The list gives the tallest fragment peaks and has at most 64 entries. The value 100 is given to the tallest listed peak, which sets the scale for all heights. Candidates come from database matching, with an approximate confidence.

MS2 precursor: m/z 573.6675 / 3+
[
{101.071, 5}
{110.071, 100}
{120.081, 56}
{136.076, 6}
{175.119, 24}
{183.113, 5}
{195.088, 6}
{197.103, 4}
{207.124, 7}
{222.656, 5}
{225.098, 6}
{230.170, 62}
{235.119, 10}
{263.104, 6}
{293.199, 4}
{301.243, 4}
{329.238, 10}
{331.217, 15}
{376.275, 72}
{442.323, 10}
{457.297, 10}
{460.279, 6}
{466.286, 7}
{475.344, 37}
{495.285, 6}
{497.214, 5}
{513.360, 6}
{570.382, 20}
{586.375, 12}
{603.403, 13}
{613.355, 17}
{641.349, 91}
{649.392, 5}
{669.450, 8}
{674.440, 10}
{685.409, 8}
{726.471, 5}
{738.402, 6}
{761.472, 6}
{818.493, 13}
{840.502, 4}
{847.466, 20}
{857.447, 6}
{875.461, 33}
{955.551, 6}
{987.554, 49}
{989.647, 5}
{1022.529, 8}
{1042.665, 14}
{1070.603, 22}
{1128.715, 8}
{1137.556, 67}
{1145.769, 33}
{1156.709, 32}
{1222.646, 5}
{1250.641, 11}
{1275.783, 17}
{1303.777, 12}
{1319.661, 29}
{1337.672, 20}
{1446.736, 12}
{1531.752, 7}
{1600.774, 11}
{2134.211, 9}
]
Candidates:
1. (+229.16)-NILVGENTLC(+57.02)K(+229.16) - fairly high, 90%
Mods: a TMT 6/10/11-plex tag on the N-terminus, carbamidomethylation on C10 and a TMT 6/10/11-plex tag on K11 | Calculated mass: 1717.9802 Da | Explained intensity: 18% | Cleavages seen: 6 of 10 | Protein match: Protein-tyrosine kinase 6 (PTK6, Q13882) | Residues: 317-327 | Observed mass: 1717.981 Da
Fragment matches:
[
{101.071, 5} = ?
{110.071, 100} = ?
{120.081, 56} = ?
{136.076, 6} = ?
{175.119, 24} = ?
{183.113, 5} = ?
{195.088, 6} = ?
{197.103, 4} = ?
{207.124, 7} = ?
{222.656, 5} = ?
{225.098, 6} = ?
{230.170, 62} = intact tag
{235.119, 10} = ?
{263.104, 6} = ?
{293.199, 4} = ?
{301.243, 4} = ?
{329.238, 10} = ?
{331.217, 15} = ?
{376.275, 72} = y1
{442.323, 10} = ?
{457.297, 10} = b2
{460.279, 6} = ?
{466.286, 7} = ?
{475.344, 37} = ?
{495.285, 6} = ?
{497.214, 5} = ?
{513.360, 6} = ?
{570.382, 20} = b3
{586.375, 12} = ?
{603.403, 13} = ?
{613.355, 17} = ?
{641.349, 91} = ?
{649.392, 5} = y3
{669.450, 8} = b4
{674.440, 10} = ?
{685.409, 8} = ?
{726.471, 5} = b5
{738.402, 6} = ?
{761.472, 6} = ?
{818.493, 13} = ?
{840.502, 4} = ?
{847.466, 20} = ?
{857.447, 6} = ?
{875.461, 33} = ?
{955.551, 6} = ?
{987.554, 49} = ?
{989.647, 5} = ?
{1022.529, 8} = ?
{1042.665, 14} = ?
{1070.603, 22} = b8
{1128.715, 8} = ?
{1137.556, 67} = ?
{1145.769, 33} = ?
{1156.709, 32} = ?
{1222.646, 5} = ?
{1250.641, 11} = ?
{1275.783, 17} = ?
{1303.777, 12} = ?
{1319.661, 29} = ?
{1337.672, 20} = ?
{1446.736, 12} = ?
{1531.752, 7} = ?
{1600.774, 11} = ?
{2134.211, 9} = ?
]

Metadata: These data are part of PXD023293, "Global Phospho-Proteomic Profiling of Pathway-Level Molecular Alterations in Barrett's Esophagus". organism=Homo sapiens. Conditions of this sample: material: esophageal biopsy; multiplexed: Barrett's esophagus, paired adjacent normal and non-Barrett's control biopsies. Enzyme used for proteolysis: trypsin. Instrument used: Q Exactive HF-X. The software merged each recognised isotope cluster into one peak at charge 1.